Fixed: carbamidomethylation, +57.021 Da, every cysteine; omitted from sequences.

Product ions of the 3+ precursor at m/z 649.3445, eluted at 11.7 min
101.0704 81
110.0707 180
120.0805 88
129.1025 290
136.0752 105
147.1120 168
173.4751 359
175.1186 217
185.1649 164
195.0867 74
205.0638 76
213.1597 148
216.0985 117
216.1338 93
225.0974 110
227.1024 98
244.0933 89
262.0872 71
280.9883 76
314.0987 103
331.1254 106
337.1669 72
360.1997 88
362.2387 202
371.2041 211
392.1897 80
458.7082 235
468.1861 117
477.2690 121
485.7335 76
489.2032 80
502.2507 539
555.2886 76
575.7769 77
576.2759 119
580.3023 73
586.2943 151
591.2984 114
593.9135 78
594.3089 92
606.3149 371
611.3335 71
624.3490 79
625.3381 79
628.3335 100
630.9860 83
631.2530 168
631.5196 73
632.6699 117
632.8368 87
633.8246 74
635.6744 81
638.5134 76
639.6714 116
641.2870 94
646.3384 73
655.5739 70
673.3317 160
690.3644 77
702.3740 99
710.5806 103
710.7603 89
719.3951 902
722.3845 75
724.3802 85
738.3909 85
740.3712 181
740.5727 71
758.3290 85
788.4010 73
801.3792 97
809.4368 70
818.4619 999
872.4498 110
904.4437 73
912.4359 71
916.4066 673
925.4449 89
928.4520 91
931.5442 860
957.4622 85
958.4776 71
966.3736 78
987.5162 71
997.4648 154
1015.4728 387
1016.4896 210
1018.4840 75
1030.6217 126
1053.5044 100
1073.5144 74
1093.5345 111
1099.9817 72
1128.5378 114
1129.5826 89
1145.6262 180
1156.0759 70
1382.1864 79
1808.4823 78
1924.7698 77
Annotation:
y_1 147.1120
y_3 362.2387
y_4 477.2690
y_5 606.3149
y_6 719.3951
y_6²⁺ 360.1997
y_7 818.4619
y_8 931.5442
y_9 1030.6217
y_10 1145.6262
y_14²⁺ 788.4010
b_2 371.2041
b_4 586.2943
b_5 673.3317
b_5²⁺ 337.1669
b_6 801.3792
b_7 916.4066
b_7²⁺ 458.7082
b_8 1015.4728
y_1-H2O 129.1025
y_6-NH3 702.3740
b_6-H2O²⁺ 392.1897
b_8-H2O 997.4648
internal-VL-CO 185.1649
internal-VL 213.1597
internal-QS 216.0985
internal-SK 216.1338
internal-QD 244.0933
internal-SQD 331.1254
Q immonium 101.0704
Call: K(+114.04)QSQSQDVLVLEDSKK [99%]
Modifications: a diglycine remnant of ubiquitin on K1 | Chemical formula: C81H140N24O31 | Taxon: Mus musculus | Neutral mass: 1945.012 Da

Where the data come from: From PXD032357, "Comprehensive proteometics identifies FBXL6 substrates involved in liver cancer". The sample derives from Mus musculus. Sample details: material: liver tissue; health: tumour-adjacent tissue. Proteins were subjected to digestion with trypsin. Instrument used: Orbitrap Fusion. Fragmentation used: HCD.